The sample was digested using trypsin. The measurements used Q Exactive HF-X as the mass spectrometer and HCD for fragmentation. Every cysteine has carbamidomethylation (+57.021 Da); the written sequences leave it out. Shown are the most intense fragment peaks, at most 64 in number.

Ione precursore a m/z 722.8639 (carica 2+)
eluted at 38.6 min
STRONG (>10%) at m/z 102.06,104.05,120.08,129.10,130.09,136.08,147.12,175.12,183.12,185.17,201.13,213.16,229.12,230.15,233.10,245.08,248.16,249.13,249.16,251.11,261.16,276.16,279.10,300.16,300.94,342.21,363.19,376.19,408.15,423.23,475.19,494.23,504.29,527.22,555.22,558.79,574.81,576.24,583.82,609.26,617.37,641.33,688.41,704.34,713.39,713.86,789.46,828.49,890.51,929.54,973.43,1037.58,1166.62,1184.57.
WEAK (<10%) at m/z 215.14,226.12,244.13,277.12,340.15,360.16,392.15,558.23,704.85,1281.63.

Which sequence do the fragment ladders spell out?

The precursor sits at m/z 722.8639 with charge 2+, so the neutral mass is 1443.713 Da.

We read the y series from the C-terminus, starting from water plus a proton (19.018):
y1 147.12: +128.10 = K
y2 261.16: +114.04 = N
y3 376.19: +115.03 = D
y4 504.29: +128.10 = K
y5 617.37: +113.08 = L/I
y6 688.41: +71.04 = A
y7 789.46: +101.05 = T
y8 890.51: +101.05 = T
y9 1037.58: +147.07 = F
y10 1166.62: +129.04 = E
y11 1281.63: +115.01 = D
Last y ion to whole peptide (MH+): 163.09 = Y

b-ion ladder, read starting at the N-terminus, from a single proton (1.007):
b2 279.10: +278.09 = tentatively D + Y, or F + M, or M + M(+15.99), order unknown
b3 408.15: +129.05 = E
b4 555.22: +147.07 = F
b(n) 1184.57: +629.35 = unidentified residues
Difference between MH+ less water and the last b ion: 242.14 = tentatively E + L/I, or K + N, order unknown

Answer: the peptide is YDEFTTALKDNK, with calculated mass 1443.688 Da. The steps do not tell L from I, so the letters chosen there are not shown by the ladders.

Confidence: 99%
Fragment assignments:
ion	m/z
b2	279.10
immonium Y	136.08
b3	408.15
y8	890.51
y1-H2O	129.10
y2	261.16
y7	789.46
y1	147.12
a2	251.11
y9	1037.58
y4	504.29
precursor-H2O^2+	713.86
y6	688.41
y3	376.19
y5	617.37
y10	1166.62
b10	1184.57
y10-H2O^2+	574.81
y1-NH3	130.09
y10^2+	583.82
immonium F	120.08
DE internal	245.08
y11^2+	641.33
immonium E	102.06
b4	555.22
FT internal	249.13
a4	527.22
y11	1281.63
y2-NH3	244.13
EF internal	277.12
DEF internal	392.15